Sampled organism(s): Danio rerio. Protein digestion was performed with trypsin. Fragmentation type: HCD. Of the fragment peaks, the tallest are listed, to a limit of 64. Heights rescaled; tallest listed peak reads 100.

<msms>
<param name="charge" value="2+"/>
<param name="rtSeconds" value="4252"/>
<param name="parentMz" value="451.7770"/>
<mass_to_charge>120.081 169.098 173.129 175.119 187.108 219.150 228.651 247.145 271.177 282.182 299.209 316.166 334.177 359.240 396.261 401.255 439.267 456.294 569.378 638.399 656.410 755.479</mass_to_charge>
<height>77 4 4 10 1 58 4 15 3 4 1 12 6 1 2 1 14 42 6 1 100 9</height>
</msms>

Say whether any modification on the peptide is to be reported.
No, none.

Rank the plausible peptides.
FVSIPALR (0.99)

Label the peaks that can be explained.
120.08 (F immonium), 169.10 (int. PA), 175.12 (y1), 187.11 (int. VS), 219.15 (a2), 228.65 (y4²⁺), 247.15 (b2), 271.18 (y2-NH3), 282.18 (int. IPA), 316.17 (b3-H2O), 334.18 (b3), 359.24 (y3), 439.27 (y4-NH3), 456.29 (y4), 569.38 (y5), 638.40 (y6-H2O), 656.41 (y6), 755.48 (y7)